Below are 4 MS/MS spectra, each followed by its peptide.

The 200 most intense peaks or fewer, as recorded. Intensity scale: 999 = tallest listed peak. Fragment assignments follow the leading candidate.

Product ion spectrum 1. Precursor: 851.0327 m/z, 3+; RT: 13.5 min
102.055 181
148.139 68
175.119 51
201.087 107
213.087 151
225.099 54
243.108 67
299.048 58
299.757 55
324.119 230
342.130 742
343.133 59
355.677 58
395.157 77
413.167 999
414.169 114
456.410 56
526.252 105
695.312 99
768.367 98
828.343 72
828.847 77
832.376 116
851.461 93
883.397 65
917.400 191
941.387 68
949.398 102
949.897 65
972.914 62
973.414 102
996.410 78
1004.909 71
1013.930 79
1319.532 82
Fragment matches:
175.119: y(1) +R
695.312: y(6)
832.376: y(7) +H
1319.532: y(11)
828.343: y(14)++ +AQH
949.398: y(16)++ +NQ
213.087: b(2) +(-17.03)-QT
342.130: b(3) +E
413.167: b(4) +A
526.252: b(5) +L
917.400: y(16)-CH4SO++
1004.909: y(17)-NH3++
324.119: b(3)-H2O
395.157: b(4)-H2O
201.087: internal EA
225.099: internal HS
243.108: internal QN
102.055: immonium E
343.133: b(3) 13C
414.169: b(4) 13C
828.847: y(14)++ 13C
949.897: y(16)++ 13C
Possible sequences: {"(-17.03)-QTEALQNQAQHQEDDHSQM(+15.99)GTR": "99%"}
Calculated monoisotopic mass: 2550.0790 Da
Precursor mass error: -1.1 ppm
Bonds covered: 10 of 21

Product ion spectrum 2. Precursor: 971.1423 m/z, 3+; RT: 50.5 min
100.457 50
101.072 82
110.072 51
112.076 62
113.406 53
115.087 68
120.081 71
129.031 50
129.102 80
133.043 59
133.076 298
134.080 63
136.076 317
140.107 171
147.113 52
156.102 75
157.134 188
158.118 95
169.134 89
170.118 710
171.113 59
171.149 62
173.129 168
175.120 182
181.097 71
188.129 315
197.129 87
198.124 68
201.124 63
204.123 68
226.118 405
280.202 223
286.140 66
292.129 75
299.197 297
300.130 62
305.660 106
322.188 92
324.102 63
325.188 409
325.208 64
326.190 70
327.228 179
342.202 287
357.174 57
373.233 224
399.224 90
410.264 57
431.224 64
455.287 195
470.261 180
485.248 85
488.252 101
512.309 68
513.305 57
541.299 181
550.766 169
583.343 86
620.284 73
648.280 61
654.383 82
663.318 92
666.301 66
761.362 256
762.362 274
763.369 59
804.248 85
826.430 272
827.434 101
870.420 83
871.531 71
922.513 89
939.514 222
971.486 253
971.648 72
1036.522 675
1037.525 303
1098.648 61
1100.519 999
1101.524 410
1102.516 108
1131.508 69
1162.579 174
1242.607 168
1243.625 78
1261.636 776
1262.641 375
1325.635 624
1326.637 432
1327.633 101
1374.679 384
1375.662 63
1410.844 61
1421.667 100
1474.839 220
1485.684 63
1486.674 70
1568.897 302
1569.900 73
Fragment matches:
175.120: y(1) +R
322.188: y(2) +F
485.248: y(3) +Y
1100.519: y(9)
550.766: y(9)++
1325.635: y(11) +PQ
663.318: y(11)++
342.202: b(3) +LDI
399.224: b(4) +G
512.309: b(5) +L
583.343: b(6) +A
654.383: b(7) +A
826.430: b(9) +GD
939.514: b(10) +I
1036.522: y(9)-CH4SO
1261.636: y(11)-CH4SO
1421.667: y(12)-CH4SO
201.124: a(2)
286.140: internal DIG
325.188: internal PVQ
357.174: internal AGDI
488.252: internal PVQY
648.280: internal PVQYC(+57.02)
101.072: immonium Q
120.081: immonium F
133.043: immonium C(cam)
136.076: immonium Y
326.190: internal PVQ 13C
827.434: b(9) 13C
1037.525: y(9)-CH4SO 13C
1101.524: y(9) 13C
1262.641: y(11)-CH4SO 13C
1326.637: y(11) 13C
1327.633: y(11) 13C2
Possible sequences: {"LDIGLAAGDIPVQYC(+57.02)PQPTNGM(+15.99)VYFR": "99%"}
Calculated monoisotopic mass: 2910.4044 Da
Precursor mass error: +0.2 ppm
Bonds covered: 12 of 25

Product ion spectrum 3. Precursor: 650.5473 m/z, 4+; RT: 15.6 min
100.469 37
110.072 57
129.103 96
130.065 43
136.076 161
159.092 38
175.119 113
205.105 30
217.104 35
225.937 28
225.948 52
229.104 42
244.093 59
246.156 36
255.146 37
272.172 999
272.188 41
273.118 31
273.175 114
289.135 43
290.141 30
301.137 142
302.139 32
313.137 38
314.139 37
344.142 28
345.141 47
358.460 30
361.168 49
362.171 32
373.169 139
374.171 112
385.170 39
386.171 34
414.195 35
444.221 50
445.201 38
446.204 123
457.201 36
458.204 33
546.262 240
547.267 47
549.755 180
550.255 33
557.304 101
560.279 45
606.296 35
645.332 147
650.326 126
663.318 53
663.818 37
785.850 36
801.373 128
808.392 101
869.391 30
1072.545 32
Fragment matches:
175.119: y(1) +R
272.172: y(2) +P
444.221: y(4) +GD
557.304: y(5) +L
801.373: y(7) +DE
549.755: b(10)++
606.296: b(11)++ +L
663.318: b(12)++ +N
255.146: y(2)-NH3
244.093: internal NE
273.118: internal SNA
345.141: internal DTQ
446.204: internal AQM(+15.99)V
110.072: immonium H
273.175: y(2) 13C
550.255: b(10)++ 13C
663.818: b(12)++ 13C
Possible sequences: {"KDAQM(+15.99)VHSNALNEDTQDELGDPR": "90%"}
Calculated monoisotopic mass: 2598.1616 Da
Precursor mass error: -0.6 ppm
Bonds covered: 8 of 22

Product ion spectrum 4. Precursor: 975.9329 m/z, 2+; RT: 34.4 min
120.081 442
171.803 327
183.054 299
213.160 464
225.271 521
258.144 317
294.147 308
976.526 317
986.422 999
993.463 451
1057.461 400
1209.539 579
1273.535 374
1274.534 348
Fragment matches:
294.147: y(2) +M(+15.99)K
986.422: y(10)
1057.461: y(11) +A
1273.535: y(13) +SE
258.144: b(3) +LGS
993.463: y(11)-CH4SO
1209.539: y(13)-CH4SO
120.081: immonium F
1274.534: y(13) 13C
Possible sequences: {"LGSFC(+57.02)LSEAGAGSDSFAM(+15.99)K": "90%"}
Calculated monoisotopic mass: 1949.8499 Da
Precursor mass error: +0.7 ppm
Bonds covered: 5 of 18

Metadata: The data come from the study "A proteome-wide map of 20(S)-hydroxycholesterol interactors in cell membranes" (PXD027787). Origin (species): Mus musculus. Conditions of this sample: strain: NIH3T3; material: cell lysate; extract: biotinylated 20(S)-hydroxycholesterol probe pulldown. The peptides result from digestion with trypsin. The fragments were produced by HCD.